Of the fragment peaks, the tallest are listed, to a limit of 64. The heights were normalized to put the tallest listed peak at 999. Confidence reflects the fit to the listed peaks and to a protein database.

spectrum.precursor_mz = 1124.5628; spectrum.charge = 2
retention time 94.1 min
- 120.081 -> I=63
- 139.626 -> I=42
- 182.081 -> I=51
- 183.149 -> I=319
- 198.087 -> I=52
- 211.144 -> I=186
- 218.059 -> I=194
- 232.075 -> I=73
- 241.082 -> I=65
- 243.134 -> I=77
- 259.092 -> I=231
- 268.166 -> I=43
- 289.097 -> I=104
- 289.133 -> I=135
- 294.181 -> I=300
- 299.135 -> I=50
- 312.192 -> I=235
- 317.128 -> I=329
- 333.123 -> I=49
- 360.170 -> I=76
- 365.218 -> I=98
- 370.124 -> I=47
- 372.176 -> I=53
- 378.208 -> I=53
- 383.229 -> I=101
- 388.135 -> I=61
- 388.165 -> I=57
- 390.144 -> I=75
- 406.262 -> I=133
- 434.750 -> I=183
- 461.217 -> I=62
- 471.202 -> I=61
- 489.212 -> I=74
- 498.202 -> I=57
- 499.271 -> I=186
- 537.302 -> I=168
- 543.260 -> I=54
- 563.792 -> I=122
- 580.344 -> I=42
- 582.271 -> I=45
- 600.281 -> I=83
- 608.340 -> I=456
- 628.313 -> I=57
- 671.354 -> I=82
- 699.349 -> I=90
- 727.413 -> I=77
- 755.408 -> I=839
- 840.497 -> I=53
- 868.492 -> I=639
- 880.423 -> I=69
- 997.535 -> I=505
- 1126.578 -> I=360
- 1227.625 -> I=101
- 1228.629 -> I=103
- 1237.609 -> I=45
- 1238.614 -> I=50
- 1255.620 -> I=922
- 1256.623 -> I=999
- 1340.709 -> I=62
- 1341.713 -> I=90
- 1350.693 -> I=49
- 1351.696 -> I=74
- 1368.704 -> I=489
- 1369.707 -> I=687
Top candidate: (tmtpro)-TMAFLEEELPITAC(cam)GVY (confident, 99%)
Modifications: a TMTpro tag on the N-terminus and carbamidomethylation on C14
Mass error: -0.8 ppm
Backbone bonds with an ion: 11 of 16
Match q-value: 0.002
Protein: Pregnancy zone protein (Pzp, Q61838)
Observed mass: 2247.111 Da
Assigned peaks: imm. F at 120.081, y1 at 182.081, internal LP-CO at 183.149, internal LP at 211.144, internal C(cam)G at 218.059, internal AC(cam) at 232.075, internal EE-H2O at 241.082, internal LE at 243.134, internal EE at 259.092, internal AC(cam)G at 289.097, internal PIT-H2O at 294.181, internal PIT at 312.192, internal C(cam)GV at 317.128, internal TAC(cam) at 333.123, internal EEE-H2O at 370.124, internal LEE at 372.176, internal PITA at 383.229, internal EEE at 388.135, internal AC(cam)GV at 388.165, internal TAC(cam)G at 390.144, b1 at 406.262, y4 at 498.202, b2 at 537.302, internal PITAC(cam) at 543.260, a3 at 580.344, internal PITAC(cam)G at 600.281, b3 at 608.340, a4 at 727.413, b4 at 755.408, a5 at 840.497, b5 at 868.492, y8 at 880.423, b6 at 997.535, b7 at 1126.578, a8 at 1227.625, a8 M+1 at 1228.629, b8-H2O at 1237.609, b8-H2O M+1 at 1238.614, b8 at 1255.620, b8 M+1 at 1256.623, a9 at 1340.709, a9 M+1 at 1341.713, b9-H2O at 1350.693, b9-H2O M+1 at 1351.696, b9 at 1368.704, b9 M+1 at 1369.707

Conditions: The study's record names Acyrthosiphon pisum and Mus musculus. Experimental condition: material: tissue membrane protein fraction (pooled TMT mix of six tissues); tmt channels: kidney, heart, brain, liver, brown adipose tissue, white adipose tissue (2 replicates each), tissue mixture; extract: SDC-ACE enriched de-palmitoylated peptides; method: TMTpro labelling, high pH RP fractionation, Orbitrap Exploris 480, HCD; fraction: high pH fraction 04. Protein digestion was performed with trypsin. Peptide fragmentation: HCD.